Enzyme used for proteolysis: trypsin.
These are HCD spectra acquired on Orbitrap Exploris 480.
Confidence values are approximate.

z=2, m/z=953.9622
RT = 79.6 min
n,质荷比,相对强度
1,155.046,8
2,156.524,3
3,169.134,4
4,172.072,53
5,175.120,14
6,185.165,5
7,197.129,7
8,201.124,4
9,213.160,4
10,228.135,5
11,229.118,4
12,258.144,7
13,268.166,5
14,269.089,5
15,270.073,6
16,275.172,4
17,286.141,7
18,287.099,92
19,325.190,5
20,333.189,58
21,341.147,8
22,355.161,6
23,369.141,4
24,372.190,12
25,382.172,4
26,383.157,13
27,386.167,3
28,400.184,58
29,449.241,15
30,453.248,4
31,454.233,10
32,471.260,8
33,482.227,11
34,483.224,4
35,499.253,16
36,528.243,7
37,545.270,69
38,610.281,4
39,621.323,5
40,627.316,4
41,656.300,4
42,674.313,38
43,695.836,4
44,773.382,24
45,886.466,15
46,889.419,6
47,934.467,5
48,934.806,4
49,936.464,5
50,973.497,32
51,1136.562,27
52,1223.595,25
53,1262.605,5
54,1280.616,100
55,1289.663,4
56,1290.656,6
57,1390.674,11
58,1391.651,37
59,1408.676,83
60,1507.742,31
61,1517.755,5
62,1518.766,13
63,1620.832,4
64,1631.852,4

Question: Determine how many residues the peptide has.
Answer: Number of residues: 18.

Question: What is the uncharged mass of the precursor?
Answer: That works out to 1905.910 Da: (m/z − 1.00728) × 2.

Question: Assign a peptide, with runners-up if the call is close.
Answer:
1) NGDLVQGSYSLVEPDGTR: very high

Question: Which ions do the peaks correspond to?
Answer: 155.046 is b2-NH3+; 172.072 is b2+; 175.120 is y1+; 185.165 is internal LV-CO; 201.124 is internal SL; 213.160 is internal LV; 228.135 is internal VQ; 229.118 is internal DL; 269.089 is b3-H2O+; 270.073 is b3-NH3+; 286.141 is internal GDL; 287.099 is b3+; 333.189 is y3+; 372.190 is a4+; 382.172 is b4-H2O+; 383.157 is b4-NH3+; 400.184 is b4+; 471.260 is a5+; 482.227 is b5-NH3+; 499.253 is b5+; 528.243 is y5-NH3+; 545.270 is y5+; 610.281 is b6-NH3+; 627.316 is b6+; 656.300 is y6-H2O+; 674.313 is y6+; 695.836 is y13-H2O++; 773.382 is y7+; 886.466 is y8+; 973.497 is y9+; 1136.562 is y10+; 1223.595 is y11+; 1262.605 is y12-H2O+; 1280.616 is y12+; 1390.674 is y13-H2O+; 1391.651 is y13-NH3+; 1408.676 is y13+; 1507.742 is y14+; 1620.832 is y15+